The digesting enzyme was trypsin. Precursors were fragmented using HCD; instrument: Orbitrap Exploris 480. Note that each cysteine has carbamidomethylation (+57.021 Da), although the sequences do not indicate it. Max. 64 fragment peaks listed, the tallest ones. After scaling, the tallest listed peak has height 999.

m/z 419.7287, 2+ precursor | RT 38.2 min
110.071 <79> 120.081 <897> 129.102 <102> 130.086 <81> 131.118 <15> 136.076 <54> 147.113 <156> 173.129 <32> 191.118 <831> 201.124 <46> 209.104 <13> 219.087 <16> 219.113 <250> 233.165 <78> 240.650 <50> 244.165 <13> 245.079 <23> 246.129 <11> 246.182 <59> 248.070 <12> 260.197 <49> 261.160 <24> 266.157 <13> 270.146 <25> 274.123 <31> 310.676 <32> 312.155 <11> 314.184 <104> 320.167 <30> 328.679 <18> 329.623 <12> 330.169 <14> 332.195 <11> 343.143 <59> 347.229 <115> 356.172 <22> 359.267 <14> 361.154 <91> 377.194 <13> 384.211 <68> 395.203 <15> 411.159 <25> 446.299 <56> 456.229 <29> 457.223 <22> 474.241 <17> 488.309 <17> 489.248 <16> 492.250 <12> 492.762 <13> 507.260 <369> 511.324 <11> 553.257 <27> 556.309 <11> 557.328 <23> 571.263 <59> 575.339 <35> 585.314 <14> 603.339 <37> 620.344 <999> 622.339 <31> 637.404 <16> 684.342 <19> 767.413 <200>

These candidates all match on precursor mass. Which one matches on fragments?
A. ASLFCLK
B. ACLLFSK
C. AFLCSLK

C fits best. Matched b and y ions by option: 4 for A, 3 for B and 10 for C.

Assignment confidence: 0.99
Assignments: 120.081 (Imm-F), 129.102 (y1-H2O), 130.086 (y1-NH3), 147.113 (y1), 173.129 (internal SL-CO), 191.118 (a2), 201.124 (internal SL), 219.113 (b2), 233.165 (internal FL-CO), 246.129 (internal LC-CO), 248.070 (internal CS), 260.197 (y2), 261.160 (internal FL), 274.123 (internal LC), 310.676 (y5++), 314.184 (b3-H2O), 332.195 (b3), 343.143 (internal LCS-H2O), 347.229 (y3), 361.154 (internal LCS), 384.211 (y6++), 474.241 (internal LCSL), 489.248 (y4-H2O), 507.260 (y4), 620.344 (y5), 767.413 (y6)
Apparently also in the isolation window: FAHTNIESLVK (3+), giving 246.182 (y2), 356.172 (b3), 359.267 (y3), 446.299 (y4), 457.223 (b4), 571.263 (b5), 575.339 (y5), 684.342 (b6)